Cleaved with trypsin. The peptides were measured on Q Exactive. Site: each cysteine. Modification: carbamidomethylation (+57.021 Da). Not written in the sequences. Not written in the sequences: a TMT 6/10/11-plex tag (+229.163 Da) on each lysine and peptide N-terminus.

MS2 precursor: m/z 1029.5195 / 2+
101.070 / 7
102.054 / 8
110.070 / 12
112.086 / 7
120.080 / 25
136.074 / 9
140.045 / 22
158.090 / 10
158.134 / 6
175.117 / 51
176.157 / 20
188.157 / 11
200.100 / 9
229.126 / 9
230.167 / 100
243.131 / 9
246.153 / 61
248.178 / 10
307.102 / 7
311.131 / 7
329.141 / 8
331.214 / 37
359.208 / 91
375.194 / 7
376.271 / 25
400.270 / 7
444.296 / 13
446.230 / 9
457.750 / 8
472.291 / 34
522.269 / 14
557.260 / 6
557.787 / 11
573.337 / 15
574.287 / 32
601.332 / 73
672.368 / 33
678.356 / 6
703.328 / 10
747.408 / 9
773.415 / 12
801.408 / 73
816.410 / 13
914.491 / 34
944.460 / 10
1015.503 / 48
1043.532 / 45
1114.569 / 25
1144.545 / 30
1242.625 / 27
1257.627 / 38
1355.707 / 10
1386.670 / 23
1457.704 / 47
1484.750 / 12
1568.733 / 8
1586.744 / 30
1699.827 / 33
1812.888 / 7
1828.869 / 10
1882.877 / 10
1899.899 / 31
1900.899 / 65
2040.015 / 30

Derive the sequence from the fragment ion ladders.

At charge 2+, a precursor m/z of 1029.5195 gives a neutral mass of 2057.024 Da.

The y-ion series, read from the C-terminus, with a start of 19.018 (water plus a proton):
y1 175.117: +156.099 = R
y2 246.153: +71.036 = A
y3 375.194: +129.041 = E
y4 446.230: +71.036 = A
y5 574.287: +128.057 = Q
y6 703.328: +129.041 = E
y7 816.410: +113.082 = L/I
y8 944.460: +128.050 = Q
y9 1015.503: +71.043 = A
y10 1144.545: +129.042 = E
y11 1257.627: +113.082 = L/I
y12 1386.670: +129.043 = E
y13 1457.704: +71.034 = A
y14 1586.744: +129.040 = E
y15 1699.827: +113.083 = L/I
Step from the final y ion to the whole peptide (MH+): 358.20 = E with the terminal +229.16

In the b series, reading runs from the N-terminus and begins at a proton (1.007):
b1 359.208: +358.201 = E with the terminal +229.16
b2 472.291: +113.083 = L/I
b3 601.332: +129.041 = E
b4 672.368: +71.036 = A
b5 801.408: +129.040 = E
b6 914.491: +113.083 = L/I
b7 1043.532: +129.041 = E
b8 1114.569: +71.037 = A
b9 1242.625: +128.056 = Q
b10 1355.707: +113.082 = L/I
b11 1484.750: +129.043 = E
b(n) 1812.888: +328.138 = a gap, left open
Beyond the last b ion, up to the whole peptide (MH+, less water): 227.13 = maybe A + R, or L/I + N, or Q + V; order not shown

The matching sequence is ELEAELEAQLEQAEAR, which has a calculated mass of 2057.048 Da. Note that the steps do not separate L from I.

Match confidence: 0.90
Matched peaks: 175.117 (y1); 246.153 (y2); 375.194 (y3); 446.230 (y4); 574.287 (y5); 703.328 (y6); 816.410 (y7); 944.460 (y8); 1015.503 (y9); 1144.545 (y10); 1257.627 (y11); 1386.670 (y12); 1457.704 (y13); 1586.744 (y14); 1699.827 (y15); 359.208 (b1); 472.291 (b2); 601.332 (b3); 672.368 (b4); 801.408 (b5); 914.491 (b6); 1043.532 (b7); 1114.569 (b8); 1242.625 (b9); 1355.707 (b10); 1484.750 (b11); 1812.888 (b14); 158.090 (y1-NH3); 229.126 (y2-NH3); 557.260 (y5-NH3); 1568.733 (y14-H2O); 331.214 (a1); 444.296 (a2); 573.337 (a3); 773.415 (a5); 200.100 (int(AQ)); 243.131 (int(LE)); 311.131 (int(EAQ-H2O)); 329.141 (int(EAQ)); 101.070 (immonium Q); 102.054 (immonium E); 112.086 (immonium R-NH3); 230.167 (tag ion)